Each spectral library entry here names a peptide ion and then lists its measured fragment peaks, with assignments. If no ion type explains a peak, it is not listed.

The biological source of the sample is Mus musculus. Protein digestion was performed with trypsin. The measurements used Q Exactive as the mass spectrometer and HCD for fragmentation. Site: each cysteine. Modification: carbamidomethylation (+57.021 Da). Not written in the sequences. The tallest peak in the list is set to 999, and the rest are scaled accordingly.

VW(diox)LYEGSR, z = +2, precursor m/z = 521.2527
72.0810	601	immonium V
84.0444	298	immonium E-H2O
86.0965	999	immonium L/I
102.0548	209	immonium E
136.0750	155	immonium Y
158.0916	53	y(1)-NH3
175.1183	262	y(1)
318.1434	157	b(2)
319.1711	173	y(3)
448.2124	112	y(4)
611.2759	211	y(5)
724.3588	328	y(6)
942.4256	60	y(7)
How sure: good, 90%

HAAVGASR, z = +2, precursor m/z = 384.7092
72.0813	20	immonium V
110.0712	999	immonium H
112.0870	28	immonium R-NH3
158.0918	43	y(1)-NH3
175.1184	89	y(1)
181.1078	322	a(2)
209.1027	448	b(2)
228.1336	27	internal AVG
245.1240	47	y(2)-NH3
262.1291	99	b(3)-H2O
262.1512	10	y(2)
280.1401	47	b(3)
299.1709	15	internal AAVG
316.1605	15	y(3)-NH3
373.1830	29	y(4)-NH3
375.7033	45	parent-H2O²⁺
379.2076	18	b(4)
390.2088	84	y(4)
472.2501	12	y(5)-NH3
489.2773	95	y(5)
542.3038	24	y(6)-H2O
560.3144	385	y(6)
631.3511	291	y(7)
How sure: firm, 99%